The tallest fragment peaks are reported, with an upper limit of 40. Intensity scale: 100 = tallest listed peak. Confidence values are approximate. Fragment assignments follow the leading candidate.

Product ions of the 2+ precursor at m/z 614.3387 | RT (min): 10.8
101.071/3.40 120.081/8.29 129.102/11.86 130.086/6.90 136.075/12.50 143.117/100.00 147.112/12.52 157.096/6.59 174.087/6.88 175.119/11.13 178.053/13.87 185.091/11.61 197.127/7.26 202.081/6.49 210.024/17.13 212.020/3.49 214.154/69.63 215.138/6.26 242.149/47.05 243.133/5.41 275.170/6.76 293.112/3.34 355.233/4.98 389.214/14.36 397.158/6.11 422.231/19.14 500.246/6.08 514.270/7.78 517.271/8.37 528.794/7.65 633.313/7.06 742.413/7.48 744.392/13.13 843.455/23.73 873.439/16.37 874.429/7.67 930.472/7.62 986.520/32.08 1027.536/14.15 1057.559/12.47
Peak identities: 101.071 immonium Q, 129.102 y1-H2O+, 130.086 y1-NH3+, 143.117 a1+, 147.112 y1+, 214.154 a2+, 215.138 internal-LE-CO, 242.149 b2+, 243.133 internal-LE, 275.170 y2+, 355.233 b3+, 389.214 y3+, 500.246 y4-NH3+, 517.271 y4+, 744.392 y6+, 873.439 y7+, 986.520 y8+, 1057.559 y9+
Peptide call: [Carbamidomethyl]-LALENLQNQK (confidence 0.85)
Monoisotopic mass: 1226.6619 Da | Mass error: +0.8 ppm | Bond coverage: 8 of 9 | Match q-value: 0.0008 | Taxon: Dictyostelium discoideum | Observed mass: 1226.663 Da

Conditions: The study's record names Dictyostelium discoideum and Salmonella enterica subsp. enterica serovar Typhimurium str. 14028S. Sample conditions: fraction: gel slice 1. Digestion of the proteins employed trypsin. Instrument = Q Exactive; fragmentation = HCD.